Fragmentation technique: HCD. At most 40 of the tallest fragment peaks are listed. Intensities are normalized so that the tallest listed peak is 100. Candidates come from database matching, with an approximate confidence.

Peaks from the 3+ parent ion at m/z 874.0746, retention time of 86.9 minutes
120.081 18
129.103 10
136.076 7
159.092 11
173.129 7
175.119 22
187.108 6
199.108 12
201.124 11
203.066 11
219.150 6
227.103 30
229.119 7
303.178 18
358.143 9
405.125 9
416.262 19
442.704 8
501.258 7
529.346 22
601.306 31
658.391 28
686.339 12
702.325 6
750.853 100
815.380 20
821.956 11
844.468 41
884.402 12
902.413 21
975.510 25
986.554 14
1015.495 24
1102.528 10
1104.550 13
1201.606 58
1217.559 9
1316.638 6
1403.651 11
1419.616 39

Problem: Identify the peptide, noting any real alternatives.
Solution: RGWTGQESLSDSDPEMWELLQR
Reliability: 0.99
Also possible: none close

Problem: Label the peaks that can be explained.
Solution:
m/z 159.092: W immonium
m/z 173.129: SL-28 internal
m/z 175.119: y1
m/z 199.108: PE-28 internal
m/z 201.124: SL internal
m/z 203.066: SD internal
m/z 227.103: PE internal
m/z 303.178: y2
m/z 358.143: PEM internal
m/z 405.125: SDSD internal
m/z 416.262: y3
m/z 442.704: b8-18(2+)
m/z 501.258: b4
m/z 529.346: y4
m/z 601.306: y9(2+)
m/z 658.391: y5
m/z 686.339: b6
m/z 815.380: b7
m/z 844.468: y6
m/z 884.402: b8-18
m/z 902.413: b8
m/z 975.510: y7
m/z 1015.495: b9
m/z 1102.528: b10
m/z 1104.550: y8
m/z 1201.606: y9
m/z 1217.559: b11
m/z 1316.638: y10
m/z 1419.616: b13

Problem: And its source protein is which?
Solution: Serine hydroxymethyltransferase, mitochondrial (SHMT2, P34897), residues 41 to 62.